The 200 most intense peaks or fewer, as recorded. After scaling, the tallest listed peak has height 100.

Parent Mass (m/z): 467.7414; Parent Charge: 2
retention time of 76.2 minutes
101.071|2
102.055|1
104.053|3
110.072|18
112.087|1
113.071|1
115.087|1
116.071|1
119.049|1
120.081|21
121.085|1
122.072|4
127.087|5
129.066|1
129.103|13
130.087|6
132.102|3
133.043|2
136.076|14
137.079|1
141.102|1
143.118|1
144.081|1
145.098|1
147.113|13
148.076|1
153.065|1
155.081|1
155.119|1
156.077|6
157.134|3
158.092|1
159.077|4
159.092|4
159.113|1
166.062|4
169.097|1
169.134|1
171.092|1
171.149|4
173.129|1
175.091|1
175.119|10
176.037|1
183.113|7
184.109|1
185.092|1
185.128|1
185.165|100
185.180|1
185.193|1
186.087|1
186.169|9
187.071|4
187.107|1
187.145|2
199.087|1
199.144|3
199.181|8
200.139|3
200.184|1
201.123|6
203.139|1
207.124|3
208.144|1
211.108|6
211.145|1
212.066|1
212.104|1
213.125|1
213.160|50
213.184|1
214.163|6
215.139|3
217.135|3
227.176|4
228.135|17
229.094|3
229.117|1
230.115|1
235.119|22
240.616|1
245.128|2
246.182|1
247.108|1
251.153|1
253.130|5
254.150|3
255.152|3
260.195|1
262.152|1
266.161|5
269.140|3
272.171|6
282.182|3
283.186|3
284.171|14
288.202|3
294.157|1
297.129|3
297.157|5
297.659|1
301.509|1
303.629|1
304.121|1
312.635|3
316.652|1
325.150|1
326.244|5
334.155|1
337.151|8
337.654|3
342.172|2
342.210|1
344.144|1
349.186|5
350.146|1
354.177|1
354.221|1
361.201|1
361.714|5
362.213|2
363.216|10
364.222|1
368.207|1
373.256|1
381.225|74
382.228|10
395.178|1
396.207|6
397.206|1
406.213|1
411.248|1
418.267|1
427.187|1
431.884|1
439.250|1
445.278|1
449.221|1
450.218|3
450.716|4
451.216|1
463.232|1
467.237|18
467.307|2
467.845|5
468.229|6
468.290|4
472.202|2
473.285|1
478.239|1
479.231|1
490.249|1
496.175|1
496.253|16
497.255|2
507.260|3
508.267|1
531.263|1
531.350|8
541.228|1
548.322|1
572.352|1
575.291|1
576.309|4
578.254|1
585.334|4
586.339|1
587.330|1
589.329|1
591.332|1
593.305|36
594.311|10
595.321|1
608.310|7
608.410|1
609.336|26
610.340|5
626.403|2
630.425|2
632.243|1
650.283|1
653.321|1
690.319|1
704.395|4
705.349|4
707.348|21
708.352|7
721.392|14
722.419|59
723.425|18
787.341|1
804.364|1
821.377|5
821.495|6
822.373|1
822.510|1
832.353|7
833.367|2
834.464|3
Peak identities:
175.119 y1 +R
262.152 y2 +S
349.186 y3 +S
496.253 y4 +F
593.305 y5 +P
297.157 y5++
707.348 y6 +N
354.177 y6++
228.135 b2 +LN
158.092 y1-NH3
245.128 y2-NH3
478.239 y4-H2O
479.231 y4-NH3
575.291 y5-H2O
690.319 y6-NH3
804.364 y7-NH3
211.108 b2-NH3
325.150 b3-NH3
200.139 a2
112.087 Imm-R-NH3
120.081 Imm-F
121.085 Imm-F M+1
297.659 y5++ M+1
497.255 y4 M+1
594.311 y5 M+1
708.352 y6 M+1
Candidate peptides:
1) LNNPFSSR: 0.99
Modified residues: none; Monoisotopic mass: 933.4668 Da; Mass error: +1.5 ppm; Bond coverage: 6 of 7; From protein: Bromodomain adjacent to zinc finger domain protein 1A (BAZ1A, A0A8V0XR86); Position in protein: 1282-1289; Organism: Gallus gallus

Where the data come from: Proteins were digested with trypsin. Data were collected with HCD fragmentation on Q Exactive.